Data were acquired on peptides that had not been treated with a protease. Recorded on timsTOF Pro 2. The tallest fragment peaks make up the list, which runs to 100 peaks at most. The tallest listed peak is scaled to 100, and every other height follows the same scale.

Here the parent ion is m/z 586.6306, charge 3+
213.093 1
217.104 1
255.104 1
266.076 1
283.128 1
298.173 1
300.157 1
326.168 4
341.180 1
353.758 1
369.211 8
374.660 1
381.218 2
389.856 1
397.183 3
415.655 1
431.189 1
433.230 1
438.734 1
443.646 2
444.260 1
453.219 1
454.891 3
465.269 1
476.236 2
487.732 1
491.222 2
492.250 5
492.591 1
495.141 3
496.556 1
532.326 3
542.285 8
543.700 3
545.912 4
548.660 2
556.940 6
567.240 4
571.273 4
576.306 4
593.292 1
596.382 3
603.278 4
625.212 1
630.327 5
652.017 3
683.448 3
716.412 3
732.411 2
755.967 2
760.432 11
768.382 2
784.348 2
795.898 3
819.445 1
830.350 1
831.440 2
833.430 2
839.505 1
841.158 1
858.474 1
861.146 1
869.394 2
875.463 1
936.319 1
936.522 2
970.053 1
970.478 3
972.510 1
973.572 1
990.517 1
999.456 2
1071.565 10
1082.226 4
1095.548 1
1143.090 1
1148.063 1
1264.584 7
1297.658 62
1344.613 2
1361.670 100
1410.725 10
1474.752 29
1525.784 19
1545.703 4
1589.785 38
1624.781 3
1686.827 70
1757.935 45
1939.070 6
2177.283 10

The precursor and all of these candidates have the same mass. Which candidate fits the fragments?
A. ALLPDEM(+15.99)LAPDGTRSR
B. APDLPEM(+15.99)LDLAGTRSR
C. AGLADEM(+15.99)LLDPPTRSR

Answer: B

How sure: probable, 95%
Labelled peaks:
- 576.306: y5
- 760.432: y7 +LA
- 875.463: y8 +D
- 1361.670: y12
- 1474.752: y13 +L
- 492.250: y13+++
- 1589.785: y14 +D
- 1686.827: y15 +P
- 630.327: y6-NH3
- 1071.565: y10-CH4SO
- 1297.658: y12-CH4SO
- 1525.784: y14-CH4SO
- 476.236: b5-H2O
- 300.157: internal-DLA
- 326.168: internal-PDL
- 492.591: y13+++ isotope